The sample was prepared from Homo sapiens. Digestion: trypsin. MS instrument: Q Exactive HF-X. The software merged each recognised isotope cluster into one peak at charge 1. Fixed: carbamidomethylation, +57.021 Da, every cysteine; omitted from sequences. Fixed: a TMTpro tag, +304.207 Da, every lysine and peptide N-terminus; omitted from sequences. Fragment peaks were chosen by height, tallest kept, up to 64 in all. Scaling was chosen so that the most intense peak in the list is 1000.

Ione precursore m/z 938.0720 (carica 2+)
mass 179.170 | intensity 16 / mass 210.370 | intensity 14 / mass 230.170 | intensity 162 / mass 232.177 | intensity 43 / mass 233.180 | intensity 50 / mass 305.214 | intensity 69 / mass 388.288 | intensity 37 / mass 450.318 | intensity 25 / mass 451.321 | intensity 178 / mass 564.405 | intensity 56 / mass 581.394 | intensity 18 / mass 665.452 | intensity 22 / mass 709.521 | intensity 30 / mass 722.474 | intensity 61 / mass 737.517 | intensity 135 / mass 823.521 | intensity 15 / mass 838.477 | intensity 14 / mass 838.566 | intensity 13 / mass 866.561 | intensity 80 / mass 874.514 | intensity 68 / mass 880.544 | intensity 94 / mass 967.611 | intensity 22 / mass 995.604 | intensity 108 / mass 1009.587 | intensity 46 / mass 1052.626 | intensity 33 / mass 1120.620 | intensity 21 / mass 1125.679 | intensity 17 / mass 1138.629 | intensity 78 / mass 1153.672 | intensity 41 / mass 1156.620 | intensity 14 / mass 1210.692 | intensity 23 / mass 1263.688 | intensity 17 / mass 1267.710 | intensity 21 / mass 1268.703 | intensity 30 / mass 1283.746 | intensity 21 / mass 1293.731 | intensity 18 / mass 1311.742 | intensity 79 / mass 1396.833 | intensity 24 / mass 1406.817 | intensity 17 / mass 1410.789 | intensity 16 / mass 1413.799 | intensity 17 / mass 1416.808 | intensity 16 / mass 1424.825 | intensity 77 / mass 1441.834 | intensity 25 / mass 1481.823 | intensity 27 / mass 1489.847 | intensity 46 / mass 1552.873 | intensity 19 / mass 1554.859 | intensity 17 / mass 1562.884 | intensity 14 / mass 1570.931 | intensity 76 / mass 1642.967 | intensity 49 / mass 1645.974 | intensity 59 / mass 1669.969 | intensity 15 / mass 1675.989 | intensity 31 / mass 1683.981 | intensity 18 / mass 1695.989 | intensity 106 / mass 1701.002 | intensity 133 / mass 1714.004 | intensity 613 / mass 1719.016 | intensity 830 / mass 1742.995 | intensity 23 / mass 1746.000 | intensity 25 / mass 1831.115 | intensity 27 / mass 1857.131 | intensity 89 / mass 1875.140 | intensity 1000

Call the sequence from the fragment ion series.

For the precursor at m/z 938.0720 in charge state 2+, the neutral mass is 1874.129 Da.

The y ions, taken from the C-terminus, build up from water plus a proton (19.018):
y1 451.321: +432.303 = K(+304.21)
y2 564.405: +113.084 = L/I
y3 665.452: +101.047 = T
y4 722.474: +57.022 = G
y5 823.521: +101.047 = T
y6 880.544: +57.023 = G
y7 1009.587: +129.043 = E
y8 1138.629: +129.042 = E
Difference between MH+ and the last y ion: 736.51 = K(+304.21) with the terminal +304.21

b series read N-terminus first; origin at a proton (1.007):
b1 737.517: +736.510 = K(+304.21) with the terminal +304.21
b2 866.561: +129.044 = E
b3 995.604: +129.043 = E
b4 1052.626: +57.022 = G
b5 1153.672: +101.046 = T
b6 1210.692: +57.020 = G
b7 1311.742: +101.050 = T
b8 1424.825: +113.083 = L/I
From: last b ion; to: whole peptide (MH+ - H2O); difference: 432.30 = K(+304.21)

Record: peptide KEEGTGTLK, matched; mass 1874.129 Da, calculated. The steps do not tell L from I, so the letters chosen there are not shown by the ladders.

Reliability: 99%
Matched peaks: 451.321: y1, 564.405: y2, 665.452: y3, 722.474: y4, 823.521: y5, 880.544: y6, 1009.587: y7, 1138.629: y8, 737.517: b1, 866.561: b2, 995.604: b3, 1052.626: b4, 1153.672: b5, 1210.692: b6, 1311.742: b7, 1424.825: b8, 1120.620: y8-H2O, 1293.731: b7-H2O, 1406.817: b8-H2O, 709.521: a1, 838.566: a2, 967.611: a3, 1125.679: a5, 1283.746: a7, 1396.833: a8, 1875.140: precursor, 305.214: cleaved tag